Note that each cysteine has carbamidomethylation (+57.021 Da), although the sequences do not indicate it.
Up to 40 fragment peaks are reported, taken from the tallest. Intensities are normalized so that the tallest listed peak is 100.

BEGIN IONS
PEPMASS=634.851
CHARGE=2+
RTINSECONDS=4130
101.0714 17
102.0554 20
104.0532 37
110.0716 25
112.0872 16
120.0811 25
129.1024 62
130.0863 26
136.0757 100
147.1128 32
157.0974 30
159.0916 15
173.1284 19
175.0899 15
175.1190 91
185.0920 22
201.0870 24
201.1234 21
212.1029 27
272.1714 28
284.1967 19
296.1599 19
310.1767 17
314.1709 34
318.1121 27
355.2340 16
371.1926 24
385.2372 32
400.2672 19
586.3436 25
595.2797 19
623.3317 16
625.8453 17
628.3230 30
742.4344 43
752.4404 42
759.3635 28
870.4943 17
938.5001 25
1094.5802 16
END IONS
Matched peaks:
y1	175.1190
y6++	385.2372
b2	201.0870
b3	314.1709
b4	371.1926
b10	1094.5802
y6-NH3	752.4404
y8-NH3	938.5001
b3-H2O	296.1599
precursor-H2O++	625.8453
imm(E)	102.0554
imm(R-NH3)	112.0872
Rank 1: [+42.0106]-ASLGEPVRLER (confident)
Calculated mass: 1267.6884 Da
Intensity explained: 32%
Bond coverage: 5 of 10
Source protein: Protein lin-7 homolog (lin7c, A0A8P4FVT5)
Organism: Dicentrarchus labrax
Likely interfering peptide: SPMIDNPNYQGVWKPR [z=3] - b2 185.0920, y2 272.1714, y3 400.2672, y4 586.3436, y6 742.4344, y7 870.4943

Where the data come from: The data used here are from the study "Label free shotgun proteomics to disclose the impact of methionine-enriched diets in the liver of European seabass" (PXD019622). Origin (species): Dicentrarchus labrax. Sample details: material: liver; time: 85 days of feeding. The proteins underwent trypsin digestion. Instrument of acquisition: Q Exactive.